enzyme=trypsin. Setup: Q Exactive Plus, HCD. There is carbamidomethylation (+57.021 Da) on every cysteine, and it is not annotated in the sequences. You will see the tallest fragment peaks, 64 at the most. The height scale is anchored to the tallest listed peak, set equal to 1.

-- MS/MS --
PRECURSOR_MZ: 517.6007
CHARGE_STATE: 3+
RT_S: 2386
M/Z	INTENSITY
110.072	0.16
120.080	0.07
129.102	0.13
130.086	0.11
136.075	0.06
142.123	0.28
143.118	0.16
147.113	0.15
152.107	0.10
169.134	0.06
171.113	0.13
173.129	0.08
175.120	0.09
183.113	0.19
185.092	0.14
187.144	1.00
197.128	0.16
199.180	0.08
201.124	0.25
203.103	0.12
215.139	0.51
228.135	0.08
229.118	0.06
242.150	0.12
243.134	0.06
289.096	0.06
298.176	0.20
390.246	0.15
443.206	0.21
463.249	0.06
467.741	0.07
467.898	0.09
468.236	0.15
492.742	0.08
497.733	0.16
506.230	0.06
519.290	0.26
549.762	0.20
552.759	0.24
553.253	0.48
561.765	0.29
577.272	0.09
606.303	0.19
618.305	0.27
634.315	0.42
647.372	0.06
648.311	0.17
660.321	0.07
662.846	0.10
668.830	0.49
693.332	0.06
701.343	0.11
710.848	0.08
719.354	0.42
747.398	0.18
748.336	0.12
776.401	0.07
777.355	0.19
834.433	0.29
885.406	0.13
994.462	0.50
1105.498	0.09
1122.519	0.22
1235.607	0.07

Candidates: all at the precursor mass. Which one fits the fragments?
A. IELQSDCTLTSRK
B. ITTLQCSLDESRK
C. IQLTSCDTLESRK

Option B, ITTLQCSLDESRK.

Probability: 99%
Assigned peaks:
y1: 147.113
y3: 390.246
y4: 519.290
y5: 634.315
y6: 747.398
y7: 834.433
y8: 994.462
y8^2: 497.733
y9: 1122.519
y9^2: 561.765
y10: 1235.607
y10^2: 618.305
y11^2: 668.830
y12^2: 719.354
b2: 215.139
y1-H2O: 129.102
y1-NH3: 130.086
y9-NH3: 1105.498
y9-H2O^2: 552.759
y9-NH3^2: 553.253
y11-NH3^2: 660.321
b2-H2O: 197.128
b3-H2O: 298.176
a2: 187.144
internal SL-CO: 173.129
internal SL-H2O: 183.113
internal TT-H2O: 185.092
internal SL: 201.124
internal TT: 203.103
internal LD: 229.118
internal LQ: 242.150
internal QC: 289.096